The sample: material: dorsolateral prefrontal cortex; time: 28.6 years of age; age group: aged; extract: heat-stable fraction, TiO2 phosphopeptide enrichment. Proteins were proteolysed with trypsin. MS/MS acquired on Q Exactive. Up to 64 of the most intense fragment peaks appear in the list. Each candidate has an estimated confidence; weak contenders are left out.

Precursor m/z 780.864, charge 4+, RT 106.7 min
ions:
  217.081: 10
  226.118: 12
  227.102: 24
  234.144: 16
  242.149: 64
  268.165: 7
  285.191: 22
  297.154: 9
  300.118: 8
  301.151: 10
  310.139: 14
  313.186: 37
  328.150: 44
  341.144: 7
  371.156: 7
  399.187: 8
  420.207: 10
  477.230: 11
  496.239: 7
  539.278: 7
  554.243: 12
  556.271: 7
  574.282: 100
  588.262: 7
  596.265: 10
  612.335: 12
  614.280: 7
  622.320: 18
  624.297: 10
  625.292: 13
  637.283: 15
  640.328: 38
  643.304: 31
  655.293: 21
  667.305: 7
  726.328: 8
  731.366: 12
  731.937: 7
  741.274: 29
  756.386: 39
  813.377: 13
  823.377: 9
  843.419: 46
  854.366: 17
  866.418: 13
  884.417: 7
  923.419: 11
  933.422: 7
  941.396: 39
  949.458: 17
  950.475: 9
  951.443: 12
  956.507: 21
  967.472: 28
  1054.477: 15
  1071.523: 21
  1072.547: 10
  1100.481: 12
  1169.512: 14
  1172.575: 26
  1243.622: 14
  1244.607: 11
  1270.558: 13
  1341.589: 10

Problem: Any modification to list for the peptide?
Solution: Yep: phosphorylation on S26.

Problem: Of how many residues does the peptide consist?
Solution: A total of 32 residues.

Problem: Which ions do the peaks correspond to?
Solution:
y2: 234.144
y4: 420.207
y5: 477.230
y6: 574.282
y7: 741.274
y8: 854.366
y9: 941.396
y10: 1054.477
y11: 1169.512
y12: 1270.558
y13: 1341.589
b3: 242.149
b4: 313.186
b6: 539.278
b7: 640.328
b9: 866.418
b10: 967.472
y6-H2O: 556.271
y7-H3PO4: 643.304
y8-H3PO4: 756.386
y9-H3PO4: 843.419
y10-H3PO4: 956.507
y11-H3PO4: 1071.523
y12-H3PO4: 1172.575
y13-H3PO4: 1243.622
y14-H2O²⁺: 726.328
b7-H2O: 622.320
b10-H2O: 949.458
a4: 285.191
a7: 612.335
int. SE: 217.081
int. PAG: 226.118
int. PE: 227.102
int. PAGA: 297.154
int. TAQ: 301.151
int. PET-H2O: 310.139
int. PET: 328.150
int. PGGE: 341.144
int. APET: 399.187
int. PETPA: 496.239
int. PETPE: 554.243
int. PETPET: 655.293

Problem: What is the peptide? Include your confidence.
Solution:
#1 AGLAPETPETPAGASETAQATDLSLS(ph)PGGESK (confidence 99%)

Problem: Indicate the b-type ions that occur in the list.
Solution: b3, b4, b6, b7, b9 and b10.

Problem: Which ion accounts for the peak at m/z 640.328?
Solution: The peak at m/z 640.328 comes from b7, that is, the first 7 residues (AGLAPET), charge 1+.

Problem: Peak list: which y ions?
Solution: y2, y4, y5, y6, y7, y8, y9, y10, y11, y12 and y13.

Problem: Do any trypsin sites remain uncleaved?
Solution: Zero missed sites.